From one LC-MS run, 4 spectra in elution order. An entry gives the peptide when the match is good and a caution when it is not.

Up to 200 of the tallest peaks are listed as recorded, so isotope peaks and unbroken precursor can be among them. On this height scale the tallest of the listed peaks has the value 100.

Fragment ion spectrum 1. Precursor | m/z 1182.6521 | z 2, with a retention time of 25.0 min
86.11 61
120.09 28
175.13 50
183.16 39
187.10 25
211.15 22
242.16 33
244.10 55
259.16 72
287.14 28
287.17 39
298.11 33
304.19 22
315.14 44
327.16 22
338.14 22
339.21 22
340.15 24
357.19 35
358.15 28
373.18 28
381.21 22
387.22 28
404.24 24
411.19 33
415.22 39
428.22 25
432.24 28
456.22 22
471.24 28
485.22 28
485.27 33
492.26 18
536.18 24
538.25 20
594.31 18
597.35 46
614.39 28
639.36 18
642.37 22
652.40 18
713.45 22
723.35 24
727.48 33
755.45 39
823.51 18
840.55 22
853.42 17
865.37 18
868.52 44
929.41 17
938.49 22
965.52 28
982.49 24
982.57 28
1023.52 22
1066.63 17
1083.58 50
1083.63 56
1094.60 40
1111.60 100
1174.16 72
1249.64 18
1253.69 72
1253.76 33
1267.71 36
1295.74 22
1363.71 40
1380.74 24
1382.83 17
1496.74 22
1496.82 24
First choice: RFQPILLNEPSINEALQILR
Reliability: 99%
Protein: Chaperone protein ClpB (clpB, P71404); Precursor neutral mass: 2363.290 Da
Fragment ions: y1 +R 175.13, y6 713.45, y11 1253.69, y13 +NE 1496.82, b2 +RF 304.19, b3 +Q 432.24, b5 +PI 642.37, b6 +L 755.45, b7 +L 868.52, b8 +N 982.57, b9 +E 1111.60, b11 +PS 1295.74, b17(2+) 982.49, b2-17 287.14, b3-17 415.22, b8-17 965.52, b9-17 1094.60, b11-18(2+) 639.36, b15-17(2+) 853.42, a3 404.24, a7 840.55, a9 1083.63, a11 1267.71, precursor-17(2+) 1174.16, int FQP 373.18

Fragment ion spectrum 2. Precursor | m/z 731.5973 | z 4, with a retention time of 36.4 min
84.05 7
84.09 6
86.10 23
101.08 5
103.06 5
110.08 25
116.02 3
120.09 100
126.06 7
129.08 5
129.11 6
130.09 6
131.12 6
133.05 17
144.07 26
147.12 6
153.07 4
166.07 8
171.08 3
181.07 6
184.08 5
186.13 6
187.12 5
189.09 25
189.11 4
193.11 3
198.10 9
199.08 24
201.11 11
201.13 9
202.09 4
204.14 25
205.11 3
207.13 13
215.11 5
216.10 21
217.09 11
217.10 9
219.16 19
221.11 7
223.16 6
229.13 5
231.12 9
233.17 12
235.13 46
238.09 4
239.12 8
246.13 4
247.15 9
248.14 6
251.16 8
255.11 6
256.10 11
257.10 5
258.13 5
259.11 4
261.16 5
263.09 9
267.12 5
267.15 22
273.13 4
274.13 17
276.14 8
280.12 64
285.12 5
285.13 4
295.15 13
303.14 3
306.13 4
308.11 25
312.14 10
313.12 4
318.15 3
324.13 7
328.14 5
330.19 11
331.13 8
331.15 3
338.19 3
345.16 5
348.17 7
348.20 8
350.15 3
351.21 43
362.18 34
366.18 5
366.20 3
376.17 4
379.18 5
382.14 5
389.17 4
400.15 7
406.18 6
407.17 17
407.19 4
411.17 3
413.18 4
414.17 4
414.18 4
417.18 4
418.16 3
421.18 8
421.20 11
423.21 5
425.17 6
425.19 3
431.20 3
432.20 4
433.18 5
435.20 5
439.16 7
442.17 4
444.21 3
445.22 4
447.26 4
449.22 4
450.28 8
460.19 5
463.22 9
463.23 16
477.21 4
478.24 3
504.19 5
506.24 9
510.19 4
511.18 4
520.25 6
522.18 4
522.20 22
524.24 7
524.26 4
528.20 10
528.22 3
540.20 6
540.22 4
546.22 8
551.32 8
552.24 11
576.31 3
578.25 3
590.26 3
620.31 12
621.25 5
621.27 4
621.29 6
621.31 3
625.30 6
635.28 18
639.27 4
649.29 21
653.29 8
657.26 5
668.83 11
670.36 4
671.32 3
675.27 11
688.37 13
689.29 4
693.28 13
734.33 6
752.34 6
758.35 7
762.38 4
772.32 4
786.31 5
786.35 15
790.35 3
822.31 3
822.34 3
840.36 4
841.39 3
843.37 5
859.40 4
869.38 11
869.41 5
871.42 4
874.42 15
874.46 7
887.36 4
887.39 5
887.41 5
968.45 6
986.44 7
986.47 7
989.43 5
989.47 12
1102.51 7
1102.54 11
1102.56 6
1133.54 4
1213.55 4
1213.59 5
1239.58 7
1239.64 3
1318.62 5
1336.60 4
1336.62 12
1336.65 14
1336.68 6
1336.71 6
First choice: DTGGSQFFLC[Carbamidomethyl]FVDLPHLDGEHTVFGK
Reliability: 99%
Protein: Peptidyl-prolyl cis-trans isomerase (ppiA, O25982); Precursor neutral mass: 2922.360 Da
Fragment ions: y1 +K 147.12, y2 +G 204.14, y3 +F 351.21, y4 +V 450.28, y5 +T 551.32, y6 +H 688.37, y8 +GE 874.46, y9 +D 989.47, y10 +L 1102.56, y11 +H 1239.58, y11(2+) 620.31, y12 +P 1336.65, y12(2+) 668.83, b2 +DT 217.09, b4 +GG 331.13, b5 +S 418.16, b6 +Q 546.22, b7 +F 693.28, b8 +F 840.36, y1-17 130.09, y2-17 187.12, y5-18(2+) 267.15, y6-18 670.36, y12-18 1318.62, b2-18 199.08, b3-18 256.10, b4-18 313.12, b5-18 400.15, b6-18 528.20, b7-18 675.27, b8-18 822.34, a2 189.09, int TGG 216.10, int GSQ-18 255.11, int GSQ 273.13, int GEH-18 306.13, int GEH 324.13, int HTV 338.19, int LPH 348.20, int FVD 362.18, int HLD 366.18, int C[Carbamidomethyl]FV 407.17, int FLC[Carbamidomethyl] 421.20, int QFF 423.21, int DGEH 439.16, int DLPH 463.23, int PHLDG 520.25, int C[Carbamidomethyl]FVD 522.20

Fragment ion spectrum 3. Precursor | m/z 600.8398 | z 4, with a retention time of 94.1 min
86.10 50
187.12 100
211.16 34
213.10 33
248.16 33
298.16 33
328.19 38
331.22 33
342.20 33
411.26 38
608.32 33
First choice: DVLLLDVTPLSLGIETLGGVM[Oxidation]TK
Reliability: 60%
Runners-up: another sequence or form [40%]
Precursor neutral mass: 2399.330 Da
Fragment ions: y2 +TK 248.16, y6 608.32, b3 +DVL 328.19, int LLD 342.20, int VTPL 411.26

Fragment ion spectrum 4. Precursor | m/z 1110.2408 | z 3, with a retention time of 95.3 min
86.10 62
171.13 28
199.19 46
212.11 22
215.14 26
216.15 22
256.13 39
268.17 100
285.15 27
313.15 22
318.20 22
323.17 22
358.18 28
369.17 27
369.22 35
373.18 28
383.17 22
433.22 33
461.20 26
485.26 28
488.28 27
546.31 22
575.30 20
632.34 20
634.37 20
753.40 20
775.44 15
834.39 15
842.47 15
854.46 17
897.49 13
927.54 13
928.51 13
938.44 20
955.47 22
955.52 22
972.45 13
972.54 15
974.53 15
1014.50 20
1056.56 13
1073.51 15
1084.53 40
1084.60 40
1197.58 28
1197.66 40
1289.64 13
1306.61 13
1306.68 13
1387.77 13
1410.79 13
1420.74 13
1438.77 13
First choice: ERLESNLLELLQEALASLNDSELNSLSVTK
Reliability: 60%
Runners-up: another sequence or form [40%]
Precursor neutral mass: 3327.701 Da
Fragment ions: y6 634.37, y12 1306.68, b7 842.47, b8 +L 955.52, b9 +E 1084.53, b10 +L 1197.66, b12 +LQ 1438.77, y9-18 972.54, y12-17 1289.64, b4-17(2+) 256.13, b12-18 1420.74, b13-18(2+) 775.44, a9 1056.56, a12 1410.79

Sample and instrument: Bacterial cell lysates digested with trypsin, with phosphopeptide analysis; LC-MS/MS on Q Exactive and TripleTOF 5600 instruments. Proteolysis: trypsin.